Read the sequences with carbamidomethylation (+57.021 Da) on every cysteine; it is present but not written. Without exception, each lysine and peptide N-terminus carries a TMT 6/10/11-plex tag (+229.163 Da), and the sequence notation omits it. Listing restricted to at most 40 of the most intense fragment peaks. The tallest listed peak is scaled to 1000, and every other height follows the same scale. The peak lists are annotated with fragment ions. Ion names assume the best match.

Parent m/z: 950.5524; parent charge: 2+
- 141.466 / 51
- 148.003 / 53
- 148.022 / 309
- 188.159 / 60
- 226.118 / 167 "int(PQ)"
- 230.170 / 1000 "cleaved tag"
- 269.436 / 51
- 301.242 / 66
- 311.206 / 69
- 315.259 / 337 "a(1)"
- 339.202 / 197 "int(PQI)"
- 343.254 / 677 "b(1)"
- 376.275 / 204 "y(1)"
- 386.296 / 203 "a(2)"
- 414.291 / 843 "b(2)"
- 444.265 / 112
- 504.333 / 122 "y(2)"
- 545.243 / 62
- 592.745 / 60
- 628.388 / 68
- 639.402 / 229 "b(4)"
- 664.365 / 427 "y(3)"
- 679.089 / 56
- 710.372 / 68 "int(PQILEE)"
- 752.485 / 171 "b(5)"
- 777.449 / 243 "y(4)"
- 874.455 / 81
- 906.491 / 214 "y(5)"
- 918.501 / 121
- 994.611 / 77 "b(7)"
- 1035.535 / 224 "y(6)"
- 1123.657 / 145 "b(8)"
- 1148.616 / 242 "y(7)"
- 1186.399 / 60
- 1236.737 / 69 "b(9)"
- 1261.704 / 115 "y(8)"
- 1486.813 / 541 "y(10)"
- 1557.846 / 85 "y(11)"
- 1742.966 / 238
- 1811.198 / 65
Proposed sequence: LAPQILEEICQK 0.99
Modified residues: only the fixed ones
Chemical formula: C79[13C]8H148N18[15N]2O24S
Calculated mass: 1899.0905 Da
Precursor error: -0.1 ppm
Explained intensity: 81%
Organism: Mus musculus

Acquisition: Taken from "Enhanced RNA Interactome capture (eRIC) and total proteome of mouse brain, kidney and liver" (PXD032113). Sample: Mus musculus. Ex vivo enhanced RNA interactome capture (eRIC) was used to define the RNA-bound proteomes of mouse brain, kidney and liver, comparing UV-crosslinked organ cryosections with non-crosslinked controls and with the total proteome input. Sample conditions: strain: C57BL/6J; genotype: wild type. The proteins underwent trypsin digestion. Instrument = Orbitrap Fusion Lumos.